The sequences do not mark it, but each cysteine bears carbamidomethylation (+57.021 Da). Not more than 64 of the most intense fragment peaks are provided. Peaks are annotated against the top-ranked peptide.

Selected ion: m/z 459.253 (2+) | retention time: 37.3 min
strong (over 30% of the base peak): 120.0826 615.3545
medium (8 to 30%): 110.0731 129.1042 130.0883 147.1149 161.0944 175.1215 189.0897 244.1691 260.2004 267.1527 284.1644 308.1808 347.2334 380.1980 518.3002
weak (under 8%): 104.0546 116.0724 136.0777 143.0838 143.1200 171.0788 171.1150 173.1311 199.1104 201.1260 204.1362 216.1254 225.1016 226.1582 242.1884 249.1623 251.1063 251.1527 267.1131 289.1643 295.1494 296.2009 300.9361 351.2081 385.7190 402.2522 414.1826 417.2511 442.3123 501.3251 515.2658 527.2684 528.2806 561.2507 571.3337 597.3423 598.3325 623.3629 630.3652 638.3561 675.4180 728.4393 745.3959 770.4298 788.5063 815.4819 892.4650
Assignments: 147.11 -> y1 +K, 244.17 -> y2 +P, 623.36 -> y5 +EHI, 770.43 -> y6 +F, 385.72 -> y6(2+), 295.15 -> b2 +FF, 561.25 -> b4 +EH, 129.10 -> y1-18, 130.09 -> y1-17, 226.16 -> y2-18, 267.15 -> a2, 380.20 -> internal EHI, 414.18 -> internal FEH, 527.27 -> internal FEHI, 110.07 -> immonium H, 120.08 -> immonium F
Best candidate: FFEHIPK [99%]
Chemical formula: C46H64N10O10
Explained intensity: 32%
Bonds covered: 5 of 6
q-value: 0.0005
Observed mass: 916.491 Da

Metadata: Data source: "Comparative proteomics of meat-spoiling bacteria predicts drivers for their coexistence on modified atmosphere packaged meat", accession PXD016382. Experimental condition: material: bacterial cells; medium: meat simulation medium; time: exponential growth phase. Protease for the digest: trypsin. Run on Q Exactive HF-X, fragmented with HCD.